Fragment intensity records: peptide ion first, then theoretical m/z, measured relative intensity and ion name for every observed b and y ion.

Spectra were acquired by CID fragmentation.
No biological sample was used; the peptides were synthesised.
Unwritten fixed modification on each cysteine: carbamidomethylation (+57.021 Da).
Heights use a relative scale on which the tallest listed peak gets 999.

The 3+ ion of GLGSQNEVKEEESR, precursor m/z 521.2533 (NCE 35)
171.113=38 b2
175.119=2 y1
228.134=7 b3
260.622=1 y4²⁺
262.151=15 y2
315.166=9 b4
325.143=1 y5²⁺
389.190=30 y6²⁺
391.194=15 y3
438.725=27 y7²⁺
443.225=3 b5
457.241=3 b9²⁺
503.246=14 y8²⁺
521.762=1 b10²⁺
557.268=2 b6
560.267=19 y9²⁺
586.283=9 b11²⁺
624.297=29 y10²⁺
649.279=11 y5
650.804=9 b12²⁺
667.813=52 y11²⁺
686.310=3 b7
696.323=999 y12²⁺
777.374=1 y6
785.379=8 b8
876.442=1 y7
913.474=1 b9
1119.528=1 y9

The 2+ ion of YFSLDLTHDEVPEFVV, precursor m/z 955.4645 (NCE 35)
311.139=1 b2
364.223=9 y3
398.171=3 b3
489.240=3 b8²⁺
493.266=12 y4
535.761=8 y9²⁺
590.318=604 y5
611.275=6 b10²⁺
626.282=22 b5
689.387=16 y6
700.341=4 y12²⁺
709.335=7 b12²⁺
739.366=2 b6
800.399=17 y14²⁺
818.429=11 y7
847.391=406 b14²⁺
873.933=6 y15²⁺
896.925=725 b15²⁺
933.456=51 y8
977.473=4 b8
1070.515=10 y9
1092.500=18 b9
1171.563=2 y10
1221.542=32 b10
1320.611=999 b11
1399.674=2 y12
1417.663=6 b12
1512.758=8 y13
1546.706=40 b13
1693.774=5 b14

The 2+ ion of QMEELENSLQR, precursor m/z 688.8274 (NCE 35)
260.106=100 b2
303.178=331 y2
309.172=21 y5²⁺
389.149=131 b3
416.262=275 y3
430.235=54 y7²⁺
494.757=91 y8²⁺
503.294=610 y4
518.192=143 b4
559.278=101 y9²⁺
617.337=831 y5
624.798=300 y10²⁺
631.276=255 b5
746.379=999 y6
760.318=172 b6
859.463=627 y7
874.361=89 b7
961.393=46 b8
988.506=325 y8
1074.477=93 b9
1117.548=708 y9
1202.536=175 b10

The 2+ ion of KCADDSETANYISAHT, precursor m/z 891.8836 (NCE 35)
257.124=45 y2
289.133=21 b2
328.162=21 y3
360.170=30 b3
415.194=245 y4
454.177=6 b8²⁺
475.197=155 b4
489.238=5 y9²⁺
489.695=5 b9²⁺
528.278=135 y5
546.717=15 b10²⁺
590.224=292 b5
597.275=9 y11²⁺
628.248=51 b11²⁺
677.256=43 b6
684.790=17 b12²⁺
691.341=148 y6
712.302=10 y13²⁺
728.306=30 b13²⁺
763.825=20 b14²⁺
805.384=182 y7
806.299=234 b7
827.836=177 y15²⁺
832.354=999 b15²⁺
876.421=165 y8
907.346=74 b8
977.469=254 y9
978.383=241 b9
1092.426=150 b10
1106.511=102 y10
1193.543=413 y11
1255.490=172 b11
1308.570=254 y12
1368.574=442 b12
1423.597=104 y13
1455.606=123 b13
1494.634=136 y14
1526.643=444 b14
1654.665=99 y15
1663.702=1 b15

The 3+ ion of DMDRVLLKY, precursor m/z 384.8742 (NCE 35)
182.081=98 y1
212.134=12 y3²⁺
247.075=101 b2
259.605=18 b4²⁺
268.676=71 y4²⁺
309.139=39 b5²⁺
310.176=43 y2
318.210=10 y5²⁺
362.102=14 b3
365.681=127 b6²⁺
396.261=31 y6²⁺
422.223=11 b7²⁺
423.260=286 y3
453.774=999 y7²⁺
486.271=22 b8²⁺
518.203=21 b4
519.294=68 y8²⁺
536.344=189 y4
617.271=63 b5
635.413=16 y5
730.355=3 b6
791.514=1 y6
843.439=6 b7